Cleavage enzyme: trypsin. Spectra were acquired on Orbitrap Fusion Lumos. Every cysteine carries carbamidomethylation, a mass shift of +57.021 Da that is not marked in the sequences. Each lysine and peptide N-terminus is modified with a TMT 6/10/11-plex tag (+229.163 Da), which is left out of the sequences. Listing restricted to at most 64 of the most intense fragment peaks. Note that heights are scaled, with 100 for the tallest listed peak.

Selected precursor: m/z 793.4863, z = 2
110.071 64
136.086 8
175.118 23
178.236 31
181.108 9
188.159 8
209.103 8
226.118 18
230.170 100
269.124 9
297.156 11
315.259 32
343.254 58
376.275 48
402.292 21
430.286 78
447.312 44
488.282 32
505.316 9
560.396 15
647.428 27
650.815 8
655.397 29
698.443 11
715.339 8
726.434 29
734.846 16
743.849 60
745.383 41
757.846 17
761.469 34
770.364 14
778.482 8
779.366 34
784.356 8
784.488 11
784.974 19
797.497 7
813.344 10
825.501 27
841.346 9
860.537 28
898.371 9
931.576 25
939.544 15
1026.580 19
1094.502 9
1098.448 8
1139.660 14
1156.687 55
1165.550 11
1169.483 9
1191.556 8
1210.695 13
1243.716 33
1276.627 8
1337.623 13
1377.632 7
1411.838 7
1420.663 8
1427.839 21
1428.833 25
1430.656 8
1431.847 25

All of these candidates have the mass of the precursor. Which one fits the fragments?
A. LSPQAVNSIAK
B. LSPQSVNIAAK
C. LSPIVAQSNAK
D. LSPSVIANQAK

A fits best. Looking at matched b and y ions, we get 18 for A, 10 for B, 8 for C and 8 for D.

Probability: 0.99
Matched peaks:
ion	m/z
internal-PQ	226.12
intact tag	230.17
internal-PQA	297.16
a1	315.26
b1	343.25
y1	376.28
a2	402.29
b2	430.29
y2	447.31
y3	560.40
y4	647.43
b4	655.40
a5	698.44
b5	726.43
y5	761.47
parent-H2O++	784.49
parent-NH3++	784.97
b6	825.50
y6	860.54
y7	931.58
b7	939.54
b8	1026.58
b9	1139.66
y9	1156.69
b10	1210.70
y10	1243.72